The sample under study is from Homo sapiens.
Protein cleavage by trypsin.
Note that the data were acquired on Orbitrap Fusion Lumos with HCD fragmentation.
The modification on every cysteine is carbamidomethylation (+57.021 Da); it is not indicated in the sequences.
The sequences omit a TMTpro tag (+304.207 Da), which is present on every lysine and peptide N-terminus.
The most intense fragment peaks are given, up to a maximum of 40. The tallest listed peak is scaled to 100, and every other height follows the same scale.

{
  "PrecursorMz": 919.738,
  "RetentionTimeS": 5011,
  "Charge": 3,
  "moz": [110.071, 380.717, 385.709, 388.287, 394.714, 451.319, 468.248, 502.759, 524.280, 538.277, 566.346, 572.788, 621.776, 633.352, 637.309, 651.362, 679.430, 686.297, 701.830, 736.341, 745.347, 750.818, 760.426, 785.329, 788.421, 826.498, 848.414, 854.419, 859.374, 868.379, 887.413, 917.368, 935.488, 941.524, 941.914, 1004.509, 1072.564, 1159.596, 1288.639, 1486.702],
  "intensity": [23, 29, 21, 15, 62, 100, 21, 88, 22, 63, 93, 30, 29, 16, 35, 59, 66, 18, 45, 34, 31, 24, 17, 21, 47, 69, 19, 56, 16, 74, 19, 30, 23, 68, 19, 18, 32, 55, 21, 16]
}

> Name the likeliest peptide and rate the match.
ATSSHFS(+79.97)AS(+79.97)EESMDFLDK
Probability correct: 0.99
Runners-up: n/a

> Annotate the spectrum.
mz,ion
110.071,Imm-H
385.709,b5-H2O^2
394.714,b5^2
451.319,y1
468.248,b6^2
502.759,b7-H3PO4^2
538.277,b8-H3PO4^2
566.346,y2
621.776,b9-H3PO4^2
633.352,b4-H2O
651.362,b4
679.430,y3
686.297,b10-H3PO4^2
750.818,b11-H3PO4^2
760.426,a5
788.421,b5
826.498,y4
917.368,b14-H3PO4^2
935.488,b6
941.524,y5
1004.509,b7-H3PO4
1072.564,y6
1159.596,y7
1288.639,y8
1486.702,y10-H3PO4

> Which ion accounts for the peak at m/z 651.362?
mz=651.362; ion=b4; description=the first 4 residues (ATSS), charge 1+

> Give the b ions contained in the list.
b4, b5 and b6.

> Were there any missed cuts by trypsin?
Missed sites: 0.

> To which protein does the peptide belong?
MYND-type zinc finger-containing chromatin reader ZMYND8 (ZMYND8, Q9ULU4), residues 454 to 471.